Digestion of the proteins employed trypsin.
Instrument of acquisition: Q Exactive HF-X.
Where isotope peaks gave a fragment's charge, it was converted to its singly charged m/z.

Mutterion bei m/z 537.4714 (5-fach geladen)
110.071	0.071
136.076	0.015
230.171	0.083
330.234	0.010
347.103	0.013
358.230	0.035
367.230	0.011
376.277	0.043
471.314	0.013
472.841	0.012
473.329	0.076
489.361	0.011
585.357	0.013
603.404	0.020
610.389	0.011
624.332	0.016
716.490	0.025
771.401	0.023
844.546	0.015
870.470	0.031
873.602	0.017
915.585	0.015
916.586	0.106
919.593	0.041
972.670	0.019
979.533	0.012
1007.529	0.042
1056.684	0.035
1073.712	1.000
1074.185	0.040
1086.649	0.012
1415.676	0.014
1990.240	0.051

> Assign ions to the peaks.
110.071 -> imm. H | 136.076 -> imm. Y | 230.171 -> whole tag | 367.230 -> b1 | 376.277 -> y1 | 473.329 -> y2 | 610.389 -> y3 | 624.332 -> b3 | 771.401 -> b4 | 870.470 -> b5 | 979.533 -> a6 | 1007.529 -> b6 | 1415.676 -> b9

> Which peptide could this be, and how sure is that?
[TMT6plex]-HQEFVHMYNAQC[Carbamidomethyl]DALHPK[TMT6plex], 99%

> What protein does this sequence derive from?
E3 ubiquitin-protein ligase RAD18 (RAD18, Q9NS91), residues 278 to 295.

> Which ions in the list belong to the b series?
b1, b3, b4, b5, b6 and b9.

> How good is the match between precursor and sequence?
+0.2 ppm, based on a calculated m/z of 537.4713.

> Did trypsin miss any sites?
There are none.